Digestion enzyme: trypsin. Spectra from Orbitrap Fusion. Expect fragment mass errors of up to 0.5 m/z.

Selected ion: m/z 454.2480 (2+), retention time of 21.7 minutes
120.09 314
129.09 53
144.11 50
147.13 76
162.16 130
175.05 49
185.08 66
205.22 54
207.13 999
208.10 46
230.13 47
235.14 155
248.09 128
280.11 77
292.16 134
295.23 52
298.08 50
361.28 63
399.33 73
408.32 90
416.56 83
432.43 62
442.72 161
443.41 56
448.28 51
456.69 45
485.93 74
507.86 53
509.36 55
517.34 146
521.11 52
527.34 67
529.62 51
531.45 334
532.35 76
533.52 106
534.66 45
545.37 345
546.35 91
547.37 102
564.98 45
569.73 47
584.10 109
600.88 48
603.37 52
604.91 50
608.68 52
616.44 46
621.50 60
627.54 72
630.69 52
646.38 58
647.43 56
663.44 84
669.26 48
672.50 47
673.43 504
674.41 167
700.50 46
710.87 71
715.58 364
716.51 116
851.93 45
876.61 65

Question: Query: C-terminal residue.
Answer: Residue: lysine (K).

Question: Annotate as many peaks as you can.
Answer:
147.13 → y1
248.09 → y2
361.28 → y3
448.28 → y4
545.37 → y5
616.44 → y6
673.43 → y7
235.14 → b2
292.16 → b3
547.37 → b6
129.09 → y1-H2O
230.13 → y2-H2O
527.34 → y5-H2O
207.13 → a2
120.09 → immonium F
546.35 → y5 isotope
674.41 → y7 isotope

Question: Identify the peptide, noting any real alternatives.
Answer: SFGAPSITK, 99%

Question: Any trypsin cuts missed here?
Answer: Missed cleavages: none.

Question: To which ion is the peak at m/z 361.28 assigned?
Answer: You are looking at y3 at m/z 361.28, which corresponds to the last 3 residues (ITK), charge 1+.